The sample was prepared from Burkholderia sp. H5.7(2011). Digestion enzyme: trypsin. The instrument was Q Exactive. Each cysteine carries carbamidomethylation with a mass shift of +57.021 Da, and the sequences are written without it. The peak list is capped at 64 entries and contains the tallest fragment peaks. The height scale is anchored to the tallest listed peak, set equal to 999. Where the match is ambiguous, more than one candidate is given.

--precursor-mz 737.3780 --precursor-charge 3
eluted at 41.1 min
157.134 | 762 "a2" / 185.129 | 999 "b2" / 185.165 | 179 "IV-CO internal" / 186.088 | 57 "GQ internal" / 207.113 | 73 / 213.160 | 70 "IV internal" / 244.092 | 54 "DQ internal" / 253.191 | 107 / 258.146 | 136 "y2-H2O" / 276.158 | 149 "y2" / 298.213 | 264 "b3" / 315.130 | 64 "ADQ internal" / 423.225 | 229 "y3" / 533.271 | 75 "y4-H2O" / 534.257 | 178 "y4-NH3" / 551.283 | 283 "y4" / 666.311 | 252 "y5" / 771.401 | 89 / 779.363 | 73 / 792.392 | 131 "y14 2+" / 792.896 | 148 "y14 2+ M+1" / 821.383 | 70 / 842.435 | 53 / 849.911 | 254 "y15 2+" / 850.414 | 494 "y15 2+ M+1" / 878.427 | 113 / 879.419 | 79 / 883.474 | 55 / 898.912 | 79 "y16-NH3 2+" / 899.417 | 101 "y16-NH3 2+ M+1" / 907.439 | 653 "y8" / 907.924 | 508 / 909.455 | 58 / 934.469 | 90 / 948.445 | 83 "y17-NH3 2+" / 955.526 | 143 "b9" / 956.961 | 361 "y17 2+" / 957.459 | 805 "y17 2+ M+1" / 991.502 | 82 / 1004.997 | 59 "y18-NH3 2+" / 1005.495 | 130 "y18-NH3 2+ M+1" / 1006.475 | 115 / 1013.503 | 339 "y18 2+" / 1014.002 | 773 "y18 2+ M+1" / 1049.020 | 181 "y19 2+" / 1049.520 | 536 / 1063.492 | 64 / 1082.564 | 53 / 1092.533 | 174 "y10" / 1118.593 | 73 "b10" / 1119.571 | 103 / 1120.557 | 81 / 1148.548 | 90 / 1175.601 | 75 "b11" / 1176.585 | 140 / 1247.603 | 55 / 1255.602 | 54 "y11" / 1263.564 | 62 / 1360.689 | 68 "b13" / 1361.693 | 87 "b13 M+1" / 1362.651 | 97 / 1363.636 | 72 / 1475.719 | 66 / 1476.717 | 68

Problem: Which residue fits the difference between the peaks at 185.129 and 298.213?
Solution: The spacing of 113.084 matches leucine or isoleucine (L/I), whose residue mass is 113.084.

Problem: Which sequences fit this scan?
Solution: IAIVDDRTAYGQGLADQFEK
Match probability: 0.99

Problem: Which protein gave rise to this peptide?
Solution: Branched-chain amino acid ABC transporter substrate-binding protein (JAO13_24925, A0A8I1AXY0, Burkholderia cepacia), residues 168 to 187; the same sequence is also encoded elsewhere (other genes: 10).

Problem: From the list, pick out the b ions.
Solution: b2, b3, b9, b10, b11 and b13.

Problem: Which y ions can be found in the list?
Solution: y2, y3, y4, y5, y8, y10, y11, y14, y15, y17, y18 and y19.

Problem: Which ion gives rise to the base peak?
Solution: The peak at m/z 185.129 is assigned to b2, which represents the first 2 residues (IA), charge 1+.